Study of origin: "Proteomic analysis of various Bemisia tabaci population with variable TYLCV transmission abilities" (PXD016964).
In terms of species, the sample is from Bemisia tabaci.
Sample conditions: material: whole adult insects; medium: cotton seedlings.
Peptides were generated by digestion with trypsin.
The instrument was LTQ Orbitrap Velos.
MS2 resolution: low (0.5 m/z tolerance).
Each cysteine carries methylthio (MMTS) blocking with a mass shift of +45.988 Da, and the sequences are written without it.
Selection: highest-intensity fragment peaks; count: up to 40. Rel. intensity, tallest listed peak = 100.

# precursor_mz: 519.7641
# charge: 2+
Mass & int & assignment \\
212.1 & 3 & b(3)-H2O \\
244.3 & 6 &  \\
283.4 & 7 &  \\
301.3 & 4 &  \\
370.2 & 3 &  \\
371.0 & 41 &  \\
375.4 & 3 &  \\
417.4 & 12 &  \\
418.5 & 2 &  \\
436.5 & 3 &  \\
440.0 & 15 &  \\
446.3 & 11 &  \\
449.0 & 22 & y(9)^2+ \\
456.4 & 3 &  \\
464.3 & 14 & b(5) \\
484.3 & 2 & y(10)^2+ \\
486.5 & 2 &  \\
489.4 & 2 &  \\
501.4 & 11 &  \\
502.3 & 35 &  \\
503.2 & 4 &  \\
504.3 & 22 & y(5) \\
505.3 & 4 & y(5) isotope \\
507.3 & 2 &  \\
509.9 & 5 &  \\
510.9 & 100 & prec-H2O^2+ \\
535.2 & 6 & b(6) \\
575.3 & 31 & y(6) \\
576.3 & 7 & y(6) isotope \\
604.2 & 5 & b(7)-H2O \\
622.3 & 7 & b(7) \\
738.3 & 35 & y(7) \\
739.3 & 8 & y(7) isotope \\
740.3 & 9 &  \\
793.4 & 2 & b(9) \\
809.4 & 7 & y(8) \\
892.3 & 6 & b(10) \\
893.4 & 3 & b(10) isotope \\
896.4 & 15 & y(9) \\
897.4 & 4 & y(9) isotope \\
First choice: AASAYASGNVK
Confidence: very high, 99%
Also possible: none found
Molecular formula: C44H71N13O16; Precursor error: -0.5 ppm; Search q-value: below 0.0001; Protein match: cAMP-dependent protein kinase type II regulatory subunit (BEMITA_LOCUS1048, A0A9P0EZ20); Organism: Bemisia tabaci; Order taken from the database: G8-N9